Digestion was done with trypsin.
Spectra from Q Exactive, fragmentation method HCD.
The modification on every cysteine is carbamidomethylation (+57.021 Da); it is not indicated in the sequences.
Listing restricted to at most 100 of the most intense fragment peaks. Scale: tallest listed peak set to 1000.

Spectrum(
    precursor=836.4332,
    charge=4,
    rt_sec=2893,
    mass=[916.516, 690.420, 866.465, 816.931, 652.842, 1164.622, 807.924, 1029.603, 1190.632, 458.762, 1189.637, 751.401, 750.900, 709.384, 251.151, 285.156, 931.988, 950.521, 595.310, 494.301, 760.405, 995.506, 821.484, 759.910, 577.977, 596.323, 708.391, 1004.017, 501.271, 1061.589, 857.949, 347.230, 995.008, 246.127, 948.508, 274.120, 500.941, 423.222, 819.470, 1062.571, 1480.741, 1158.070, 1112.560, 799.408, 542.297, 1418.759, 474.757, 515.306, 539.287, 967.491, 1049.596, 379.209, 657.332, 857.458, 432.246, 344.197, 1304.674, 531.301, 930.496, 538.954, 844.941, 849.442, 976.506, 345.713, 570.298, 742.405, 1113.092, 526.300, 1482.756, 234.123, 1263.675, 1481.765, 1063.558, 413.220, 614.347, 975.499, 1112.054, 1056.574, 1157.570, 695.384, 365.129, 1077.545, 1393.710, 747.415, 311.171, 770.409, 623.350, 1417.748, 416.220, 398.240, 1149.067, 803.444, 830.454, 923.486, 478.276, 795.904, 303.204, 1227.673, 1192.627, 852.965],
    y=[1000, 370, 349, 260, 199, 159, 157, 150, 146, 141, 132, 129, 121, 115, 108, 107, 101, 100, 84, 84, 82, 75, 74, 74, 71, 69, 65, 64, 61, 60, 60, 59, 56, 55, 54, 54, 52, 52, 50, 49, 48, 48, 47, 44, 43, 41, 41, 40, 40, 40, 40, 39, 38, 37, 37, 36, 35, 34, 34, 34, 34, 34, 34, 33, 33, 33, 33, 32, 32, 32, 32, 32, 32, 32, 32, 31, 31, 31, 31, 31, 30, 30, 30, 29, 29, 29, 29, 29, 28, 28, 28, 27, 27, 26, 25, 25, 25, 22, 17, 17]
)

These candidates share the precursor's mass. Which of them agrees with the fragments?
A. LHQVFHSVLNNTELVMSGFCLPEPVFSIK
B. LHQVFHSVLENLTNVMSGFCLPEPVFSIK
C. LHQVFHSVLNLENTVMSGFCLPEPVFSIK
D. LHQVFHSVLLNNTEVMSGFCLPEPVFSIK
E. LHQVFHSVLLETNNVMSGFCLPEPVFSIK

Chosen: B (LHQVFHSVLENLTNVMSGFCLPEPVFSIK).

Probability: 99%
Ions assigned:
y8+ 916.516
y6+ 690.420
b15++ 866.465
b14++ 816.931
b11++ 652.842
b14-H2O++ 807.924
y9+ 1029.603
b10+ 1190.632
y8++ 458.762
y10+ 1189.637
b13-NH3++ 751.401
b13-H2O++ 750.900
b12++ 709.384
b2+ 251.151
b16++ 931.988
y10++ 595.310
y4+ 494.301
b13++ iso1 760.405
b18-NH3++ 995.506
b13++ 759.910
b15+++ 577.977
b18++ 1004.017
b9+ 1061.589
b15-NH3++ 857.949
y3+ 347.230
b18-H2O++ 995.008
b8+ 948.508
internal PEPV 423.222
y7+ 819.470
y13+ 1480.741
b20++ iso1 1158.070
b12+ iso1 1418.759
b8++ 474.757
y9++ 515.306
b3+ 379.209
b15-H2O++ 857.458
internal PVF 344.197
b11+ 1304.674
b9++ 531.301
b8-H2O+ 930.496
b7+ 849.442
y6++ 345.713
internal PEPVF 570.298
y26++ 1482.756
b17++ 975.499
b20++ 1157.570
internal GFC 365.129
b19++ 1077.545
y12+ 1393.710
b12+ 1417.748
b7-H2O++ 416.220
b16-NH3++ 923.486
b4+ 478.276